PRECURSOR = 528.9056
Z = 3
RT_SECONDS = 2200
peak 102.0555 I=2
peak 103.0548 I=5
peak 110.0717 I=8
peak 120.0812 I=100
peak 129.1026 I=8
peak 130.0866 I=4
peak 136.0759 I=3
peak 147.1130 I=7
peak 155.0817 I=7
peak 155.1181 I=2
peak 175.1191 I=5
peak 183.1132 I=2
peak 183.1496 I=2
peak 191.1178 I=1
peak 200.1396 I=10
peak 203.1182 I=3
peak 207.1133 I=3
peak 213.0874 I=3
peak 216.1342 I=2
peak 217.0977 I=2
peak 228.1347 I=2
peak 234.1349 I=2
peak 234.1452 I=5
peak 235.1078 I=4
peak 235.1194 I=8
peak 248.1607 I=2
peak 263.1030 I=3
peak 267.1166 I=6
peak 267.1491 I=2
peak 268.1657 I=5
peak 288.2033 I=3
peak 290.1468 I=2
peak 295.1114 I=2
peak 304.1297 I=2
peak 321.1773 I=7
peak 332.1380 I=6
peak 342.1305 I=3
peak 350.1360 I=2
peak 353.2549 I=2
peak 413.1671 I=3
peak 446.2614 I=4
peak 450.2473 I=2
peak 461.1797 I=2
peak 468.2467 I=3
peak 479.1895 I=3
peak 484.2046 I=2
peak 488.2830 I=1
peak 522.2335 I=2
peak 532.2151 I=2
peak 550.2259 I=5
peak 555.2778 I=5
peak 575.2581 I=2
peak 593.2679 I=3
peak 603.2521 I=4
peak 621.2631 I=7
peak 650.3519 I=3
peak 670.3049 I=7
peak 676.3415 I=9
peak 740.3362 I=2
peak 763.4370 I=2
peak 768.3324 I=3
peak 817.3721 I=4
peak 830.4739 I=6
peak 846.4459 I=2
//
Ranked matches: {"HPDEAAFFDSFSSK": "99%"}
Modified residues: none; Monoisotopic mass: 1583.6892 Da; Error: +3.6 ppm; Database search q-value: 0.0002; Precursor neutral mass: 1583.695 Da
Ions assigned:
ion	m/z
immonium E	102.0555
immonium H	110.0717
immonium F	120.0812
y1-H2O	129.1026
y1-NH3	130.0866
y1	147.1130
internal SF-CO	207.1133
internal PD	213.0874
y2-H2O	216.1342
internal SF-H2O	217.0977
y2	234.1452
internal SF	235.1078
b2	235.1194
internal FD	263.1030
y3	321.1773
b3-H2O	332.1380
internal PDE	342.1305
internal FDS	350.1360
internal PDEA	413.1671
b4-H2O	461.1797
y4	468.2467
b4	479.1895
internal PDEAA	484.2046
a5	522.2335
b5-H2O	532.2151
b5	550.2259
y5	555.2778
a6	593.2679
b6-H2O	603.2521
b6	621.2631
y6	670.3049
a7	740.3362
b7	768.3324
y7	817.3721

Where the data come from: Organism: Equus caballus. Sample details: material: synovial fluid; extract: native (no depletion). Protein cleavage by trypsin. Instrument | Q Exactive.